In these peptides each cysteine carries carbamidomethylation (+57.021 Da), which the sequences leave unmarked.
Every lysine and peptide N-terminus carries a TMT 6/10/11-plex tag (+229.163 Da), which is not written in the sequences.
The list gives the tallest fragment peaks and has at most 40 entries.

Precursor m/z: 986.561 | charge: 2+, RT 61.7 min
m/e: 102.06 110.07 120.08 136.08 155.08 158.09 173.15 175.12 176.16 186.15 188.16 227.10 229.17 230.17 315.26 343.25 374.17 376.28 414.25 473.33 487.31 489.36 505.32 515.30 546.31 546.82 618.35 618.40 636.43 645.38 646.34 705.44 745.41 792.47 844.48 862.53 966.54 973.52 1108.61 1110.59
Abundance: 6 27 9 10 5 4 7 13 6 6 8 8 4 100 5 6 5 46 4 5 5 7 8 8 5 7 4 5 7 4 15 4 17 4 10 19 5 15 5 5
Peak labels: 376.28 is y1 +K, 489.36 is y2 +L, 636.43 is y3 +F, 862.53 is y5 +PE, 414.25 is b2 +PS, 515.30 is b3 +T, 646.34 is b4 +M, 745.41 is b5 +V, 844.48 is b6 +V, 973.52 is b7 +E, 1110.59 is b8 +H, 487.31 is a3, 618.35 is a4, 227.10 is int(PE), 374.17 is int(PEF), 102.06 is imm. E, 110.07 is imm. H, 120.08 is imm. F, 230.17 is whole tag
Best candidate: PSTMVVEHPEFLK, 0.99
Modified residues: only the fixed ones
Share of listed intensity explained: 72%
Cleavages seen: 10 of 12
Neutral mass: 1971.107 Da
Order not fixed by the main ion series: P1-S2, P9-E10

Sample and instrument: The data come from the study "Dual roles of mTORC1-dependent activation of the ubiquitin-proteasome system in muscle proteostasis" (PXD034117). Derived from Mus musculus. Recorded for this sample: material: skeletal muscle. The protease used was trypsin. MS instrument: Q Exactive HF.